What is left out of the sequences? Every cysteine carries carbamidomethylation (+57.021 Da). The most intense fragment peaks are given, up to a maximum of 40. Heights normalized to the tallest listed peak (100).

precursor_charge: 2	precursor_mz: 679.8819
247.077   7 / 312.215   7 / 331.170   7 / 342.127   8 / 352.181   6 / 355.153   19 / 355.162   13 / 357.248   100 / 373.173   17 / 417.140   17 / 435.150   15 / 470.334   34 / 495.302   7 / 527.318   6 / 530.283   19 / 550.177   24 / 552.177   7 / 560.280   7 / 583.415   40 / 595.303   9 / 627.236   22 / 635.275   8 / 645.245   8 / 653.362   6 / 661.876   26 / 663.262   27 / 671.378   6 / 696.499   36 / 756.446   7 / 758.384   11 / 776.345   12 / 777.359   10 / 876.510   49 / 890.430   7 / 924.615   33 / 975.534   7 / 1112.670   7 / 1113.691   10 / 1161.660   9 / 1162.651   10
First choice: MDSTDLILLPLK
Certainty: high, 99%
Not ruled out: n/a
Chemical formula: C61H107N13O19S; Calculated mass: 1357.7527 Da; Error: -2.5 ppm; Explained intensity: 53%; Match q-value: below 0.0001; Protein match: K(+)/H(+) antiporter 1 (KHA1, P40309); Location: 643-654; Organism: Saccharomyces cerevisiae
Identified fragments:
| m/z | ion |
|---|---|
| 247.077 | b2+ |
| 357.248 | y3+ |
| 417.140 | b4-H2O+ |
| 435.150 | b4+ |
| 470.334 | y4+ |
| 550.177 | b5+ |
| 583.415 | y5+ |
| 645.245 | b6-H2O+ |
| 663.262 | b6+ |
| 671.378 | precursor-NH3++ |
| 696.499 | y6+ |
| 776.345 | b7+ |
| 924.615 | y8+ |

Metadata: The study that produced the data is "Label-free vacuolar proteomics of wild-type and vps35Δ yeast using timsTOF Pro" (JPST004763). Derived from Saccharomyces cerevisiae. Recorded for this sample: strain: BY4741; material: isolated vacuoles; genotype: vps35 deletion; time: stationary phase. enzyme=trypsin. For these measurements the instrument was timsTOF Pro.